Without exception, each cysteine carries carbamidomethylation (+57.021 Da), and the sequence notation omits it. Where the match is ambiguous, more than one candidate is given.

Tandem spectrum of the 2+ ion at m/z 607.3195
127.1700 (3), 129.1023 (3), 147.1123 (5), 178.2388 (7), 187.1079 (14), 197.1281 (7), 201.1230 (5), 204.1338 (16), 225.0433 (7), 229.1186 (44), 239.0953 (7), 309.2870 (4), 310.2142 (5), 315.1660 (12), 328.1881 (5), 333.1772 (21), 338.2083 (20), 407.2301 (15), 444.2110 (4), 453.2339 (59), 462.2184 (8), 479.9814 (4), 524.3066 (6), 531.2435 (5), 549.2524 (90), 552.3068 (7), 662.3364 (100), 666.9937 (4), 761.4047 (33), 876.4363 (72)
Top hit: (-17.03)-QIIDVISEEGK
How sure: confident, 99%
Mass error: +0.5 ppm
Cleavages seen: 8 of 10
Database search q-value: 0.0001
Protein: UPF0415 protein C7orf25 homolog (LOC113500758, A0A7E5WAH8)
Measured neutral mass: 1212.624 Da
Marked peaks:
127.1700 3 ?
129.1023 3 y(1)-H2O
147.1123 5 y(1)
178.2388 7 ?
187.1079 14 y(2)-NH3
197.1281 7 a(2)
201.1230 5 internal IS
204.1338 16 y(2)
225.0433 7 ?
229.1186 44 internal ID
239.0953 7 ?
309.2870 4 ?
310.2142 5 a(3)
315.1660 12 y(3)-H2O
328.1881 5 internal IDV
333.1772 21 y(3)
338.2083 20 b(3)
407.2301 15 ?
444.2110 4 y(4)-H2O
453.2339 59 b(4)
462.2184 8 y(4)
479.9814 4 ?
524.3066 6 a(5)
531.2435 5 y(5)-H2O
549.2524 90 y(5)
552.3068 7 b(5)
662.3364 100 y(6)
666.9937 4 ?
761.4047 33 y(7)
876.4363 72 y(8)

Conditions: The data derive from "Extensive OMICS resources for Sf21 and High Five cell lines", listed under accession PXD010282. Organisms in this study: Spodoptera frugiperda and Trichoplusia ni. Sample conditions: strain: High Five; material: cells; extract: tryptic peptides, high pH reversed-phase prefractionated; method: MaxQuant Andromeda peak list, HCD FTMS. The peptides come from proteins digested with trypsin. These are deconvoluted peaks, so an ion of higher charge, the precursor included, can appear at its 1+ m/z.